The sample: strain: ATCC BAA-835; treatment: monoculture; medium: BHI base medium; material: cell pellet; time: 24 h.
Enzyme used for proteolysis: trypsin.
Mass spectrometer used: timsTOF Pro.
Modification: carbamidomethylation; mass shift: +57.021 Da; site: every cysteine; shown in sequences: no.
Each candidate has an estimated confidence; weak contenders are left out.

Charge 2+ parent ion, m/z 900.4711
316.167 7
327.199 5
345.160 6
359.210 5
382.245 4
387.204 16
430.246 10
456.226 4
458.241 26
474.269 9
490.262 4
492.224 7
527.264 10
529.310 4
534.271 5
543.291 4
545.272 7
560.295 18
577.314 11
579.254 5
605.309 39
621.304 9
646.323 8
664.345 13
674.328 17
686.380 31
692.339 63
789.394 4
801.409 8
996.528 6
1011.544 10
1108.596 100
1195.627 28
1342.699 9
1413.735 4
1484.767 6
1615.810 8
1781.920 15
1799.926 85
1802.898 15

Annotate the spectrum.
[(316.17, "b3"), (345.16, "internal AMAA"), (359.21, "a4"), (387.20, "b4"), (430.25, "a5"), (458.24, "b5"), (577.31, "a6"), (605.31, "b6"), (664.35, "a7"), (674.33, "b7-H2O"), (686.38, "y7"), (692.34, "b7"), (789.39, "b8"), (801.41, "y8"), (1011.54, "y10"), (1108.60, "y11"), (1195.63, "y12"), (1342.70, "y13"), (1413.74, "y14"), (1484.77, "y15"), (1615.81, "y16"), (1799.93, "precursor")]

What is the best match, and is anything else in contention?
LAMAAFSPPLDPAGNTVK, 99%

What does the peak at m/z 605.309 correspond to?
The peak at m/z 605.309 is b6: the first 6 residues (LAMAAF), charge 1+.

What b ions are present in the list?
b3, b4, b5, b6, b7 and b8.